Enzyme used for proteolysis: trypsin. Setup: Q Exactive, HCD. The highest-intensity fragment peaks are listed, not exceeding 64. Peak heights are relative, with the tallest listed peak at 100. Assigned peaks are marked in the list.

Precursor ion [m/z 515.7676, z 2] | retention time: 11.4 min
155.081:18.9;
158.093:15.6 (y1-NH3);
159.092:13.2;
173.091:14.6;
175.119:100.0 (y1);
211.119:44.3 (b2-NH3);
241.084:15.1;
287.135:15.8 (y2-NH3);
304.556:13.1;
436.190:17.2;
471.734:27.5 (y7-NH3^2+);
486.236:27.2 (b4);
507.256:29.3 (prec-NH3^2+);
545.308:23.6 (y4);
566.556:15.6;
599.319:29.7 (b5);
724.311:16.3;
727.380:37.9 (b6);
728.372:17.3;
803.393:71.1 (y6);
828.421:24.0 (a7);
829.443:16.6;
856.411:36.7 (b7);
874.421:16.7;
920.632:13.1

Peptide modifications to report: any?
No, there is none to report.

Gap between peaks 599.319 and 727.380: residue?
With a residue mass of 128.059, glutamine (Q) matches the gap of 128.061.

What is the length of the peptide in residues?
8 amino acid residues.

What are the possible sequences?
1) AREELQER | 0.99

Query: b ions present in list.
b4, b5, b6 and b7.

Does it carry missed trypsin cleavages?
The peptide has 1, after R2.

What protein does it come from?
ATPase dynein-related AAA domain-containing protein (aq_2011, O67811), residues 397 to 404.